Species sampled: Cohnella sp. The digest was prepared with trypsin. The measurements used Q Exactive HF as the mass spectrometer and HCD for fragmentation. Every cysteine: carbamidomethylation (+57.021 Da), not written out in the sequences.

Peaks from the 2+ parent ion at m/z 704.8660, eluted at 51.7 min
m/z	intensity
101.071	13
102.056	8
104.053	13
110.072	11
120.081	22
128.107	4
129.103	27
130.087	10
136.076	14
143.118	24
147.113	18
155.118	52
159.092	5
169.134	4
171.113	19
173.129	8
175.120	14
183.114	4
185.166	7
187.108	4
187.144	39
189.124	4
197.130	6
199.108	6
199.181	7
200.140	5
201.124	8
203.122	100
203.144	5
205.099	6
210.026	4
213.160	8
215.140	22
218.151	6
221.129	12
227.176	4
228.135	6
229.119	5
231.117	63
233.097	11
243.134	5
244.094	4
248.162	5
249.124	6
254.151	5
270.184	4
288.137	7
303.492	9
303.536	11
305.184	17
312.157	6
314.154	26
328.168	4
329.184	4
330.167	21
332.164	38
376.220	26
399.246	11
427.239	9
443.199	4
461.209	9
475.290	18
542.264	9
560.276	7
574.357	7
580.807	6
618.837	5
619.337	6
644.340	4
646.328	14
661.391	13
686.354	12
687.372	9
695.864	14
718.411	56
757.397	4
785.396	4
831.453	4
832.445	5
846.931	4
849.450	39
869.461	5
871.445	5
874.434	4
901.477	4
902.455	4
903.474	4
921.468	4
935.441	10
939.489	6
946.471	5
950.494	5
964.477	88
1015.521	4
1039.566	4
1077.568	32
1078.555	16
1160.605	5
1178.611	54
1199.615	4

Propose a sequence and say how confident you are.
1. VMTLDMGSVVAGTK, almost certain, 99%

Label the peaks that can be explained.
104.053 Imm-M | 129.103 y1-H2O | 130.087 y1-NH3 | 143.118 internal VA-CO | 147.113 y1 | 171.113 internal VA | 187.108 internal SV | 187.144 internal TL-CO | 197.130 internal TL-H2O | 201.124 internal LD-CO | 203.122 a2 | 205.099 internal MT-CO | 215.140 internal TL | 228.135 internal VAG | 229.119 internal LD | 231.117 b2 | 233.097 internal MT | 248.162 y2 | 270.184 internal VVA | 305.184 y3 | 312.157 internal TLD-H2O | 314.154 b3-H2O | 329.184 internal VAGT | 330.167 internal TLD | 332.164 b3 | 376.220 y4 | 427.239 b4-H2O | 461.209 internal MTLD | 475.290 y5 | 542.264 b5-H2O | 560.276 b5 | 574.357 y6 | 580.807 y12-H2O++ | 646.328 y13-H2O++ | 661.391 y7 | 695.864 prec-H2O++ | 718.411 y8 | 849.450 y9 | 946.471 y10-H2O | 964.477 y10 | 1077.568 y11 | 1160.605 y12-H2O | 1178.611 y12